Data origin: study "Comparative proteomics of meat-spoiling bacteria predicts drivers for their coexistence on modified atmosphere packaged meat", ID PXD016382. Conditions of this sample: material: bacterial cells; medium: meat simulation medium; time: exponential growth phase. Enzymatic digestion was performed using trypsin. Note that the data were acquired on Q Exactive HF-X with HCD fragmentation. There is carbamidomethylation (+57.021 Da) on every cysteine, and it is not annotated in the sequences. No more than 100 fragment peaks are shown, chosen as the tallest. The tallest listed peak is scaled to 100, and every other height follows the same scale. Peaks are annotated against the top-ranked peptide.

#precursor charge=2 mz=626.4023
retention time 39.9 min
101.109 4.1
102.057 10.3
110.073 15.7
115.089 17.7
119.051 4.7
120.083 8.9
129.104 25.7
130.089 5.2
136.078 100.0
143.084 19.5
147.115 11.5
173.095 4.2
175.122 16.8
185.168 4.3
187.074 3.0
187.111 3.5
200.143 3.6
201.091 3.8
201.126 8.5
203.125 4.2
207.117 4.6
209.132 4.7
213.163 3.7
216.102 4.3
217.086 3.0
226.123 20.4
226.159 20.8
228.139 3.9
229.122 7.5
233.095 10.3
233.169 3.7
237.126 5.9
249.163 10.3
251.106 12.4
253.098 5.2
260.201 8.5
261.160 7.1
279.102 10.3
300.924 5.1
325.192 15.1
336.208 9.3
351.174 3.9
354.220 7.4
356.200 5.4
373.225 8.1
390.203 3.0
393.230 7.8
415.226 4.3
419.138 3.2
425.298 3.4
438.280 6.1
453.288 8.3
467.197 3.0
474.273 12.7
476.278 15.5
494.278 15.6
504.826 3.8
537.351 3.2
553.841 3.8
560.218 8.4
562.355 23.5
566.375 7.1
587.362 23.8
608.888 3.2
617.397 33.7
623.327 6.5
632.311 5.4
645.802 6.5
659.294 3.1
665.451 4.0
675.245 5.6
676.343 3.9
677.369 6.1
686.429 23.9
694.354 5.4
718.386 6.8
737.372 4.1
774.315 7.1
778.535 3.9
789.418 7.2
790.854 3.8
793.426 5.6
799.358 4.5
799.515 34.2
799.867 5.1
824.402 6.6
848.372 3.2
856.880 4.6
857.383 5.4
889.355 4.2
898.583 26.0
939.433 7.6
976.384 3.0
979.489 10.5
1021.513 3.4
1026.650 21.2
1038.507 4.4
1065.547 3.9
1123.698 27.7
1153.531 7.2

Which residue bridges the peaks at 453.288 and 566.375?
The gap amounts to 113.087; the matching residue is leucine or isoleucine (L/I) at residue mass 113.084.

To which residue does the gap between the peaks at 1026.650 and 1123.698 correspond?
Gap 97.048: proline (P), residue mass 97.053.

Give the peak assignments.
y1 175.122, y3 373.225, y4 474.273, y5 587.362, y6 686.429, y7 799.515, y8 898.583, y9 1026.650, y10 1123.698, y10^2+ 562.355, b2 226.159, b3 354.220, b4 453.288, b5 566.375, b6 665.451, b7 778.535, y3-17 356.200, y9-18^2+ 504.826, y10-17^2+ 553.841, b2-17 209.132, b3-18 336.208, a1 101.109, p-18^2+ 617.397, int. PQV 325.192, int. PQVL 438.280, int. PQVLV 537.351

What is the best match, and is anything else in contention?
KPQVLVLTPTR [0.99]

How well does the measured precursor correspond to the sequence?
Using the theoretical m/z of 626.3928, one obtains an error of +15.2 ppm.

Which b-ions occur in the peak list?
b2, b3, b4, b5, b6 and b7.

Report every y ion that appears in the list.
y1, y3, y4, y5, y6, y7, y8, y9 and y10.